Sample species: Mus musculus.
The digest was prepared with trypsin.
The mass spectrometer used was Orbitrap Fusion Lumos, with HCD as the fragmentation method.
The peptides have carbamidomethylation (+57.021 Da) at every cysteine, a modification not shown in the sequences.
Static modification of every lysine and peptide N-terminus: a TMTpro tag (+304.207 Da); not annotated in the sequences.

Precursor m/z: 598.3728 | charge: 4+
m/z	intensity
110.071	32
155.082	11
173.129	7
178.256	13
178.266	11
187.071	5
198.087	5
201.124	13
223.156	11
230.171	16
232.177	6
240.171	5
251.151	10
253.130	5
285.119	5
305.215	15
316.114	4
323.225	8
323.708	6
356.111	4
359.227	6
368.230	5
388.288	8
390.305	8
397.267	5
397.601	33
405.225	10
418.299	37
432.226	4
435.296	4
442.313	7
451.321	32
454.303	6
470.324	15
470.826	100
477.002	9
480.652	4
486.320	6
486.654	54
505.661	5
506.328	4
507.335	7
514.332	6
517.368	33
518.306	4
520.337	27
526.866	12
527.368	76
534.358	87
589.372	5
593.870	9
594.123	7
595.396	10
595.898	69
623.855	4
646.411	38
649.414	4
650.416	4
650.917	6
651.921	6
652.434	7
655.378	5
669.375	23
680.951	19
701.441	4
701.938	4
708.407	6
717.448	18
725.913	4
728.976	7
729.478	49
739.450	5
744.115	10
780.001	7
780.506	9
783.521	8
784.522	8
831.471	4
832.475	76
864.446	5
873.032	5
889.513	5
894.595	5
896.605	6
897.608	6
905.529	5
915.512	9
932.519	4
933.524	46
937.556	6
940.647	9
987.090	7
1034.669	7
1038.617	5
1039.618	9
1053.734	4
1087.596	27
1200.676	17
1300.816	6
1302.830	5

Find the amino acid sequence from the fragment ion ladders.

Neutral precursor mass: 2389.462 Da, from m/z 598.3728 at charge 4+.

y ions read from the C-terminal end; the starting point is water plus a proton (19.018):
y1 451.321: +432.303 = K(+304.21)
y3 940.647: +489.326 = tentatively G + K(+304.21), order unknown
y4 1053.734: +113.087 = L/I
Taking the last y ion from MH+ leaves 1336.74 = a gap of unknown composition

b series from the N-terminal end, starting value H+ (1.007):
b1 418.299: +417.292 = L/I with the terminal +304.21
b2 517.368: +99.069 = V
b3 646.411: +129.043 = E
b4 717.448: +71.037 = A
b5 832.475: +115.027 = D
b6 933.524: +101.049 = T
b8 1087.596: +154.072 = tentatively G + P, order unknown
b9 1200.676: +113.080 = L/I

The complement of y 1053.734 lies 137.07 from b 1200.676: H

Putting the steps together: LVEADT[gap 154.072]LHL[gap 489.326]K. This is not a full sequence. Any L could be I.

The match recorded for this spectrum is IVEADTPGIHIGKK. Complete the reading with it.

The gap of 154.072 is PG, calculated 154.074.
The gap of 489.326 is GK[TMTpro], calculated 489.324.
Total: 2389.451 Da calculated, 2389.462 Da from the precursor.

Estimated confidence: 0.99
Interpreted peaks: {"110.071": "H immonium", "155.082": "PG internal", "187.071": "AD internal", "223.156": "IH-CO internal", "251.151": "IH internal", "305.215": "tag ion", "316.114": "EAD internal", "390.305": "a1", "397.601": "y5³⁺", "405.225": "PGIH internal", "418.299": "b1", "435.296": "y6³⁺", "442.313": "y2²⁺", "451.321": "y1", "454.303": "y7³⁺", "470.826": "y3²⁺", "486.654": "y8³⁺", "517.368": "b2", "518.306": "PGIHI internal", "520.337": "y9³⁺", "527.368": "y4²⁺", "593.870": "parent-H2O⁴⁺", "594.123": "parent-H2O⁴⁺+i", "595.898": "y5²⁺", "646.411": "b3", "652.434": "y6²⁺", "669.375": "b10²⁺", "680.951": "y7²⁺", "717.448": "b4", "725.913": "b11²⁺", "729.478": "y8²⁺", "780.001": "y9²⁺", "780.506": "y9²⁺+i", "832.475": "b5", "873.032": "y11²⁺", "905.529": "a6", "915.512": "b6-H2O", "933.524": "b6", "937.556": "y12²⁺", "940.647": "y3", "987.090": "y13²⁺", "1053.734": "y4", "1087.596": "b8", "1200.676": "b9"}